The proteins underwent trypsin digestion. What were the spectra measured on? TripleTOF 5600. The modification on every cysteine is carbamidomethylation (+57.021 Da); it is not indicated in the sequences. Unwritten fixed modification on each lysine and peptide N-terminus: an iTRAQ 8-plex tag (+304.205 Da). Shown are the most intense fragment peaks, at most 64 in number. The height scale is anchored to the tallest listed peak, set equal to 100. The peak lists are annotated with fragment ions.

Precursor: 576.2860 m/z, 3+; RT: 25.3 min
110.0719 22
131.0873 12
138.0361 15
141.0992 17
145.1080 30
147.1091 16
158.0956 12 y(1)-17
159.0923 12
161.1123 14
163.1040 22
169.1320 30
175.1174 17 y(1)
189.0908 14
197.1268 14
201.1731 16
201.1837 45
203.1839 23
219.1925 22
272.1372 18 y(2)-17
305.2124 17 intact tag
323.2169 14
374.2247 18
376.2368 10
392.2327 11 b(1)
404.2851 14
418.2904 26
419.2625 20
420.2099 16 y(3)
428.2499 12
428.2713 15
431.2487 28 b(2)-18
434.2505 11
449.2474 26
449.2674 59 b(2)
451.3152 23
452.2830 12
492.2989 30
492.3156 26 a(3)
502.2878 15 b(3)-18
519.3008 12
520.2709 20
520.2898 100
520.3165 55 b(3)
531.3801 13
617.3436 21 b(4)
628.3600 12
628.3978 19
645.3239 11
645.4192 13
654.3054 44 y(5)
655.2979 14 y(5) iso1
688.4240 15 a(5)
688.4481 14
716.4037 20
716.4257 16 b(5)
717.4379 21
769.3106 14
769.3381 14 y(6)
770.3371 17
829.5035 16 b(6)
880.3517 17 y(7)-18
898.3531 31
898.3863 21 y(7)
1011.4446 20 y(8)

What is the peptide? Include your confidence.
SGAPVLEDSFMNR
Est. probability: 0.99